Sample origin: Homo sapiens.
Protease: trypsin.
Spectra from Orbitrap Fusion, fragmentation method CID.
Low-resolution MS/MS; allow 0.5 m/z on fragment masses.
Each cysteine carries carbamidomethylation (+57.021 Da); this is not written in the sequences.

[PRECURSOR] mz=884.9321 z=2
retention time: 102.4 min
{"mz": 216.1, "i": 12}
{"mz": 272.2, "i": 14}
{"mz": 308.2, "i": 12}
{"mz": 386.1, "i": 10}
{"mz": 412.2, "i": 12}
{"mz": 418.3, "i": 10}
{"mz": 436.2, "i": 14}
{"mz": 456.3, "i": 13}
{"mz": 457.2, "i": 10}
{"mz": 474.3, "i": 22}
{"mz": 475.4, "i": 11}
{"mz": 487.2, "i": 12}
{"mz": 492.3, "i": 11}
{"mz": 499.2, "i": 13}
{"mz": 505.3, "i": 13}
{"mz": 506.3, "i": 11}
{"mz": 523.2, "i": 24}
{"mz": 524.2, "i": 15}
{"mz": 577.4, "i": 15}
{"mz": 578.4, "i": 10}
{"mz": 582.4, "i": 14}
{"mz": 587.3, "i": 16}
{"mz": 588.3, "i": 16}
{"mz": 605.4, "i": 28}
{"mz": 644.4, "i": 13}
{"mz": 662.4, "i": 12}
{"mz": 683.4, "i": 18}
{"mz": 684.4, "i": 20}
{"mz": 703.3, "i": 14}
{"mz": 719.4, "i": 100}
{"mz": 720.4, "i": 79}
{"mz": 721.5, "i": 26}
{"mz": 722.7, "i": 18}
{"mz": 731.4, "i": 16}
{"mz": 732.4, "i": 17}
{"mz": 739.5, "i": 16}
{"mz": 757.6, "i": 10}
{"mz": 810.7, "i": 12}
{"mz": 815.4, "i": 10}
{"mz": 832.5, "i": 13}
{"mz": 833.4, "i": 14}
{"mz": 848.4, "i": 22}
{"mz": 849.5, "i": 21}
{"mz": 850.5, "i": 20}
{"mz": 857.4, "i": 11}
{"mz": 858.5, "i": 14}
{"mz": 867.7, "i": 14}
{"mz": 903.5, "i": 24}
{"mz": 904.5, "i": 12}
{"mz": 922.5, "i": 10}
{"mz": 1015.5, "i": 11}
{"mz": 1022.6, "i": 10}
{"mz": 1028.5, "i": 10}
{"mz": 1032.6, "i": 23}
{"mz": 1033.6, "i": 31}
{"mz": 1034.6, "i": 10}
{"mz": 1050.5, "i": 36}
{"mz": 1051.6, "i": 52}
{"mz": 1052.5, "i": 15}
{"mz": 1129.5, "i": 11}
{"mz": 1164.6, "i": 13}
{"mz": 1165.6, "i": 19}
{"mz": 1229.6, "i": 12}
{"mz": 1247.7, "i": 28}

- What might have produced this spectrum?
  SIFSGIGSTAEPVSQSTT
Estimated confidence: 99%

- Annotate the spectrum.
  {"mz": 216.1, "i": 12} [?]
{"mz": 272.2, "i": 14} [?]
{"mz": 308.2, "i": 12} [y3]
{"mz": 386.1, "i": 10} [?]
{"mz": 412.2, "i": 12} [?]
{"mz": 418.3, "i": 10} [?]
{"mz": 436.2, "i": 14} [y4]
{"mz": 456.3, "i": 13} [?]
{"mz": 457.2, "i": 10} [?]
{"mz": 474.3, "i": 22} [b5-18]
{"mz": 475.4, "i": 11} [?]
{"mz": 487.2, "i": 12} [?]
{"mz": 492.3, "i": 11} [b5]
{"mz": 499.2, "i": 13} [?]
{"mz": 505.3, "i": 13} [y5-18]
{"mz": 506.3, "i": 11} [?]
{"mz": 523.2, "i": 24} [y5]
{"mz": 524.2, "i": 15} [?]
{"mz": 577.4, "i": 15} [a6]
{"mz": 578.4, "i": 10} [?]
{"mz": 582.4, "i": 14} [?]
{"mz": 587.3, "i": 16} [b6-18]
{"mz": 588.3, "i": 16} [?]
{"mz": 605.4, "i": 28} [b6]
{"mz": 644.4, "i": 13} [b7-18]
{"mz": 662.4, "i": 12} [b7]
{"mz": 683.4, "i": 18} [?]
{"mz": 684.4, "i": 20} [?]
{"mz": 703.3, "i": 14} [?]
{"mz": 719.4, "i": 100} [y7]
{"mz": 720.4, "i": 79} [?]
{"mz": 721.5, "i": 26} [?]
{"mz": 722.7, "i": 18} [?]
{"mz": 731.4, "i": 16} [b8-18]
{"mz": 732.4, "i": 17} [?]
{"mz": 739.5, "i": 16} [?]
{"mz": 757.6, "i": 10} [?]
{"mz": 810.7, "i": 12} [?]
{"mz": 815.4, "i": 10} [?]
{"mz": 832.5, "i": 13} [?]
{"mz": 833.4, "i": 14} [?]
{"mz": 848.4, "i": 22} [y8]
{"mz": 849.5, "i": 21} [?]
{"mz": 850.5, "i": 20} [?]
{"mz": 857.4, "i": 11} [?]
{"mz": 858.5, "i": 14} [?]
{"mz": 867.7, "i": 14} [?]
{"mz": 903.5, "i": 24} [b10-18]
{"mz": 904.5, "i": 12} [b10-18 isotope]
{"mz": 922.5, "i": 10} [?]
{"mz": 1015.5, "i": 11} [?]
{"mz": 1022.6, "i": 10} [?]
{"mz": 1028.5, "i": 10} [?]
{"mz": 1032.6, "i": 23} [b11-18]
{"mz": 1033.6, "i": 31} [?]
{"mz": 1034.6, "i": 10} [?]
{"mz": 1050.5, "i": 36} [b11]
{"mz": 1051.6, "i": 52} [?]
{"mz": 1052.5, "i": 15} [?]
{"mz": 1129.5, "i": 11} [b12-18]
{"mz": 1164.6, "i": 13} [y12]
{"mz": 1165.6, "i": 19} [?]
{"mz": 1229.6, "i": 12} [?]
{"mz": 1247.7, "i": 28} [?]

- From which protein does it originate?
  Protein LYRIC (MTDH, Q86UE4), residues 344 to 361.

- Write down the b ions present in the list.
  b5, b6, b7 and b11.